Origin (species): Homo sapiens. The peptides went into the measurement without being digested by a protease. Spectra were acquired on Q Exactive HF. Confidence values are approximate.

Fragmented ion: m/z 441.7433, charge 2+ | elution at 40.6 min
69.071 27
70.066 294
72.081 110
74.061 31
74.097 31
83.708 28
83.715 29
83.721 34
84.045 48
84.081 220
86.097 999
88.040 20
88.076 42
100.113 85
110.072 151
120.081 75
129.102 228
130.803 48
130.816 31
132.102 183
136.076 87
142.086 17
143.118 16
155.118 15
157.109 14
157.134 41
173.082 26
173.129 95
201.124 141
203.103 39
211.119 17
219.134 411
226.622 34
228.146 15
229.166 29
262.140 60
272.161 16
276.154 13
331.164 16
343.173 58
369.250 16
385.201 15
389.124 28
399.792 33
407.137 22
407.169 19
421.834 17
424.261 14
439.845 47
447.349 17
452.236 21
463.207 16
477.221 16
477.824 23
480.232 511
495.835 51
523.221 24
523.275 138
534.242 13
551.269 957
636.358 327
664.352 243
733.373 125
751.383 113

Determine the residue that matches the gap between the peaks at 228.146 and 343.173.
A difference of 115.027 is observed; it matches aspartate (D), residue mass 115.027.

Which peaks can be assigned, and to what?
{"y1": 132.102, "y2": 219.134, "b2": 228.146, "b3": 343.173, "b4": 480.232, "b5": 551.269, "b6": 664.352, "b7": 751.383, "y2-H2O": 201.124, "b2-NH3": 211.119, "b4-NH3": 463.207, "b5-NH3": 534.242, "b7-H2O": 733.373, "a4": 452.236, "a5": 523.275, "a6": 636.358, "int. AIS": 272.161, "L/I immonium": 86.097, "D immonium": 88.040, "H immonium": 110.072}

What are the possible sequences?
1) ARDHAISL, 0.98

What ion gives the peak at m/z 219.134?
m/z 219.134 is identified as y2, representing the last 2 residues (SL), charge 1+.

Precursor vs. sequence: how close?
The calculated m/z comes out at 441.7432, for an error of +0.2 ppm.

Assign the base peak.
m/z 86.097 is labelled L/I immonium, which refers to the immonium ion of leucine or isoleucine.

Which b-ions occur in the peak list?
b2, b3, b4, b5, b6 and b7.